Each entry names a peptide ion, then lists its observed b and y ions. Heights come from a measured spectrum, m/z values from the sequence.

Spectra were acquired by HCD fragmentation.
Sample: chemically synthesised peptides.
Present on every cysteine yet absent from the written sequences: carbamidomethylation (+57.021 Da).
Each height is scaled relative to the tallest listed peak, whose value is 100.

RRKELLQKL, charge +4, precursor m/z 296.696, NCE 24
BEGIN PEAKS
570.347 = 1 (b4)
501.340 = 9 (y4)
462.791 = 41 (b7²⁺)
398.761 = 45 (b6²⁺)
388.255 = 31 (y3)
372.237 = 20 (y6²⁺)
351.561 = 4 (b8³⁺)
343.226 = 5 (y8³⁺)
342.219 = 83 (b5²⁺)
313.210 = 2 (b2)
308.863 = 4 (b7³⁺)
285.677 = 100 (b4²⁺)
266.177 = 13 (b6³⁺)
260.197 = 36 (y2)
251.173 = 16 (y4²⁺)
228.482 = 15 (b5³⁺)
221.156 = 26 (b3²⁺)
194.631 = 1 (y3²⁺)
190.787 = 5 (b4³⁺)
157.108 = 2 (b2²⁺)
132.102 = 8 (y1)
END PEAKS

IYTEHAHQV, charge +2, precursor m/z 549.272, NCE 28
BEGIN PEAKS
984.453 = 33 (y8)
980.458 = 2 (b8)
852.400 = 23 (b7)
821.390 = 100 (y7)
720.342 = 14 (y6)
715.341 = 9 (b6)
644.304 = 6 (b5)
591.300 = 19 (y5)
492.730 = 42 (y8²⁺)
490.733 = 35 (b8²⁺)
454.241 = 10 (y4)
426.704 = 5 (b7²⁺)
411.199 = 24 (y7²⁺)
383.204 = 16 (y3)
378.202 = 7 (b3)
360.675 = 2 (y6²⁺)
296.154 = 3 (y5²⁺)
277.155 = 31 (b2)
246.145 = 11 (y2)
END PEAKS

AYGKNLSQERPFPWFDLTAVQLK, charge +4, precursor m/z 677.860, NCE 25
BEGIN PEAKS
1220.667 = 2 (y10)
1111.555 = 1 (b19²⁺)
1034.588 = 14 (y9)
1025.513 = 11 (b17²⁺)
968.971 = 92 (b16²⁺)
911.457 = 18 (b15²⁺)
887.520 = 53 (y8)
837.923 = 95 (b14²⁺)
825.445 = 5 (y21³⁺)
774.395 = 2 (b20³⁺)
772.493 = 22 (y7)
744.883 = 12 (b13²⁺)
734.383 = 1 (b7)
717.693 = 15 (b18³⁺)
696.357 = 77 (b12²⁺)
684.011 = 1 (b17³⁺)
659.409 = 100 (y6)
647.351 = 2 (b6)
646.316 = 12 (b16³⁺)
622.823 = 1 (b11²⁺)
607.974 = 3 (b15³⁺)
574.296 = 8 (b10²⁺)
558.951 = 15 (b14³⁺)
558.361 = 54 (y5)
517.798 = 4 (y9²⁺)
496.925 = 2 (b13³⁺)
487.324 = 31 (y4)
464.574 = 4 (b12³⁺)
388.255 = 8 (y3)
386.750 = 6 (y7²⁺)
383.200 = 1 (b10³⁺)
367.695 = 1 (b7²⁺)
330.208 = 8 (y6²⁺)
260.197 = 6 (y2)
235.108 = 6 (b2)
147.113 = 4 (y1)
END PEAKS

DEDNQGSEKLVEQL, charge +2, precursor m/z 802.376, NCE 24
BEGIN PEAKS
1472.650 = 2 (b13)
1359.675 = 4 (y12)
1344.591 = 47 (b12)
1244.648 = 3 (y11)
1215.549 = 100 (b11)
1130.605 = 9 (y10)
1116.480 = 46 (b10)
1003.396 = 6 (b9)
1002.547 = 61 (y9)
945.525 = 16 (y8)
875.301 = 11 (b8)
746.259 = 4 (b7)
736.829 = 51 (b13²⁺)
729.451 = 14 (y6)
680.341 = 4 (y12²⁺)
672.799 = 33 (b12²⁺)
659.227 = 9 (b6)
622.828 = 5 (y11²⁺)
608.278 = 18 (b11²⁺)
602.205 = 41 (b5)
601.356 = 6 (y5)
565.806 = 2 (y10²⁺)
558.744 = 15 (b10²⁺)
502.202 = 5 (b9²⁺)
488.271 = 13 (y4)
474.147 = 22 (b4)
389.203 = 58 (y3)
360.104 = 20 (b3)
260.160 = 83 (y2)
245.077 = 24 (b2)
132.102 = 9 (y1)
END PEAKS

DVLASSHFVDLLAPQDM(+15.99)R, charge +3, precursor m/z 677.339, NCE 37
BEGIN PEAKS
1368.716 = 1 (b13)
1320.662 = 3 (y11)
1297.679 = 5 (b12)
1184.595 = 49 (b11)
1173.593 = 4 (y10)
1074.525 = 5 (y9)
1071.510 = 100 (b10)
959.498 = 4 (y8)
956.484 = 16 (b9)
857.415 = 51 (b8)
846.414 = 8 (y7)
733.330 = 34 (y6)
710.347 = 15 (b7)
662.293 = 89 (y5)
565.240 = 16 (y4)
536.259 = 3 (b10²⁺)
486.256 = 3 (b5)
437.181 = 8 (y3)
429.211 = 8 (b8²⁺)
399.224 = 5 (b4)
367.169 = 7 (y6²⁺)
331.650 = 54 (y5²⁺)
328.187 = 14 (b3)
322.154 = 34 (y2)
215.103 = 39 (b2)
175.119 = 9 (y1)
END PEAKS

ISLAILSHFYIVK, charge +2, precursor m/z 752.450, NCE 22
BEGIN PEAKS
1357.788 = 24 (b12)
1258.719 = 47 (b11)
1190.693 = 15 (y10)
1145.635 = 15 (b10)
1119.656 = 46 (y9)
1006.572 = 100 (y8)
982.572 = 25 (b9)
893.488 = 93 (y7)
806.456 = 14 (y6)
695.908 = 53 (y12²⁺)
669.397 = 15 (y5)
652.392 = 59 (y11²⁺)
611.413 = 29 (b6)
595.850 = 28 (y10²⁺)
573.321 = 10 (b10²⁺)
560.332 = 11 (y9²⁺)
522.329 = 9 (y4)
498.329 = 36 (b5)
385.245 = 66 (b4)
359.265 = 10 (y3)
314.207 = 9 (b3)
246.181 = 41 (y2)
201.123 = 10 (b2)
147.113 = 46 (y1)
END PEAKS

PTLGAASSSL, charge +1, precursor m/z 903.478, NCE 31
BEGIN PEAKS
772.384 = 19 (b9)
705.378 = 15 (y8)
685.352 = 18 (b8)
598.320 = 36 (b7)
592.294 = 23 (y7)
535.272 = 14 (y6)
511.287 = 100 (b6)
440.250 = 90 (b5)
369.213 = 56 (b4)
312.192 = 27 (b3)
199.108 = 40 (b2)
END PEAKS

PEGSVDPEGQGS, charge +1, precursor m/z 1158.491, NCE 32
BEGIN PEAKS
1053.448 = 2 (b11)
996.427 = 5 (b10)
932.396 = 2 (y10)
868.368 = 4 (b9)
811.347 = 8 (b8)
689.274 = 13 (y7)
682.304 = 2 (b7)
585.251 = 71 (b6)
574.247 = 100 (y6)
477.194 = 3 (y5)
470.225 = 6 (b5)
371.156 = 16 (b4)
348.151 = 6 (y4)
291.130 = 4 (y3)
284.124 = 26 (b3)
227.103 = 32 (b2)
END PEAKS

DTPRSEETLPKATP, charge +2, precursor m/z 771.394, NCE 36
BEGIN PEAKS
1325.670 = 3 (b12)
1254.632 = 7 (b11)
1126.537 = 2 (b10)
1029.485 = 100 (b9)
916.401 = 35 (b8)
815.353 = 13 (b7)
713.862 = 20 (b13²⁺)
686.310 = 4 (b6)
663.338 = 34 (b12²⁺)
513.303 = 8 (y5)
470.236 = 3 (b4)
458.704 = 4 (b8²⁺)
416.250 = 4 (y4)
217.118 = 12 (y2)
217.082 = 4 (b2)
116.071 = 17 (y1)
END PEAKS

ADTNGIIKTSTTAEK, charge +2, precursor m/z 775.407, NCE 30
BEGIN PEAKS
1403.701 = 4 (b14)
1148.652 = 19 (y11)
1091.631 = 12 (y10)
978.547 = 86 (y9)
914.494 = 5 (b9)
865.463 = 68 (y8)
739.888 = 16 (y14²⁺)
737.368 = 46 (y7)
682.375 = 100 (y13²⁺)
636.320 = 16 (y6)
631.851 = 25 (y12²⁺)
574.830 = 22 (y11²⁺)
572.267 = 29 (b6)
549.288 = 4 (y5)
489.777 = 3 (y9²⁺)
459.183 = 26 (b5)
448.240 = 4 (y4)
402.162 = 3 (b4)
347.193 = 19 (y3)
288.119 = 10 (b3)
276.155 = 22 (y2)
187.071 = 13 (b2)
147.113 = 34 (y1)
END PEAKS

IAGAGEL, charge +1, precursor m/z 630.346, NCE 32
BEGIN PEAKS
517.262 = 27 (y6)
499.251 = 28 (b6)
446.225 = 19 (y5)
389.203 = 11 (y4)
370.208 = 11 (b5)
318.166 = 20 (y3)
313.187 = 27 (b4)
261.145 = 9 (y2)
242.150 = 100 (b3)
185.128 = 26 (b2)
132.102 = 5 (y1)
END PEAKS